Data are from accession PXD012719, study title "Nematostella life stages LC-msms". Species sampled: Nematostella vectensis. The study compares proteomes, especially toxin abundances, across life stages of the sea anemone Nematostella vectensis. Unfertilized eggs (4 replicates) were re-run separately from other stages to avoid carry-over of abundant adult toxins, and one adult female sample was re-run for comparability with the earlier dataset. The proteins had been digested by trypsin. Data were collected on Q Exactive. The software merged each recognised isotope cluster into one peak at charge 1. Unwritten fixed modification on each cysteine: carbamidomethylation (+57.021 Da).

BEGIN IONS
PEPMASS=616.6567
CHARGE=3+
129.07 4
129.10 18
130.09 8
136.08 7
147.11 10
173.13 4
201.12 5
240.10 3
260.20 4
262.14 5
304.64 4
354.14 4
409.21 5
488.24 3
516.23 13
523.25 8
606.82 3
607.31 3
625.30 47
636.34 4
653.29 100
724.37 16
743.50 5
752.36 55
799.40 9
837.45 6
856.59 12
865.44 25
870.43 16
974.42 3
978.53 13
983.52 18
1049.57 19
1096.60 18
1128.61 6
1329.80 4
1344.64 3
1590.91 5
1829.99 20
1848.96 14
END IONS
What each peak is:
| m/z | ion |
|---|---|
| 147.11 | y(1) |
| 262.14 | y(2) |
| 409.21 | y(3) |
| 523.25 | y(4) |
| 799.40 | y(6) |
| 870.43 | y(7) |
| 983.52 | y(8) |
| 1096.60 | y(9) |
| 516.23 | b(4) |
| 653.29 | b(5) |
| 752.36 | b(6) |
| 865.44 | b(7) |
| 978.53 | b(8) |
| 1049.57 | b(9) |
| 606.82 | b(10)^2 |
| 129.10 | y(1)-18 |
| 130.09 | y(1)-17 |
| 488.24 | a(4) |
| 625.30 | a(5) |
| 724.37 | a(6) |
| 837.45 | a(7) |
| 136.08 | imm. Y |
Leading candidate: RACQHVILAYLNFDK, very high
Mods: only the fixed ones
Molecular formula: C83H130N24O22S
Calculated mass: 1846.9512 Da
Explained intensity: 80%
Protein: Vitellogenin (NEMVEDRAFT_v1g205229, A7S177)
Specificity: one end was not made by the enzyme
Residues whose order the peaks leave open: R1-Q4